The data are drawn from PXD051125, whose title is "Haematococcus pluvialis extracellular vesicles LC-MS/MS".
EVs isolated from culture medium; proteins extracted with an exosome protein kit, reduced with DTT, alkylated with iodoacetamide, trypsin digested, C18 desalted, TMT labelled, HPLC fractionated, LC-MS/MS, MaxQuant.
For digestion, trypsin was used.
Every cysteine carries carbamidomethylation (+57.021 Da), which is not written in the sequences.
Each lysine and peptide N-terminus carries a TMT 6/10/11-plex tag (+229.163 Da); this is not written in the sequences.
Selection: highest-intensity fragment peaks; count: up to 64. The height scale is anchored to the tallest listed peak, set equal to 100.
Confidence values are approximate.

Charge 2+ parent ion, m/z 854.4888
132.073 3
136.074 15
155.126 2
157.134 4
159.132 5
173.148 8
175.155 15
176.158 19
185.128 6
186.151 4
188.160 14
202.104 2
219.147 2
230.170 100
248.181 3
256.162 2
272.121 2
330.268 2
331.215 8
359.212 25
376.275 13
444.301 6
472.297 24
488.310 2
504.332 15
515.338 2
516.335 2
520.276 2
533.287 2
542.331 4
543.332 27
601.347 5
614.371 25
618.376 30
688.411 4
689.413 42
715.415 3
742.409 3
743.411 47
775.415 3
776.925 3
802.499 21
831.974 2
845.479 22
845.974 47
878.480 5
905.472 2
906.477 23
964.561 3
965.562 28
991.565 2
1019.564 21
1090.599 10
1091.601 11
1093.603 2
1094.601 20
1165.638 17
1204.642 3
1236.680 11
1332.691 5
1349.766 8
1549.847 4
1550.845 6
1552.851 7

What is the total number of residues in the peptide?
Residues: 11.

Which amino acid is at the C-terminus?
K, that is, lysine.

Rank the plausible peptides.
ELAAEYIANQK (confidence 99%)

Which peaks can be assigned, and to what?
136.074 imm(Y), 157.134 int(LA-CO), 185.128 int(LA), 230.170 whole tag, 331.215 a(1), 359.212 b(1), 376.275 y(1), 444.301 a(2), 472.297 b(2), 504.332 y(2), 515.338 a(3), 543.332 b(3), 601.347 y(3)-NH3, 614.371 b(4), 618.376 y(3), 689.413 y(4), 715.415 a(5), 743.411 b(5), 802.499 y(5), 845.479 p-H2O(2+), 845.974 p-NH3(2+), 878.480 a(6), 906.477 b(6), 965.562 y(6), 991.565 a(7), 1019.564 b(7), 1090.599 b(8), 1091.601 b(8) iso1, 1094.601 y(7), 1165.638 y(8), 1204.642 b(9), 1236.680 y(9), 1332.691 b(10), 1349.766 y(10)

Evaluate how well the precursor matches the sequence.
m/z calculated: 854.4877. Resulting error: +1.3 ppm.

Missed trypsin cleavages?
No missed cleavages.

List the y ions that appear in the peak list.
y1, y2, y3, y4, y5, y6, y7, y8, y9 and y10.

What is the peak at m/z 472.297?
The signal at m/z 472.297 is annotated b(2): the first 2 residues (EL), charge 1+.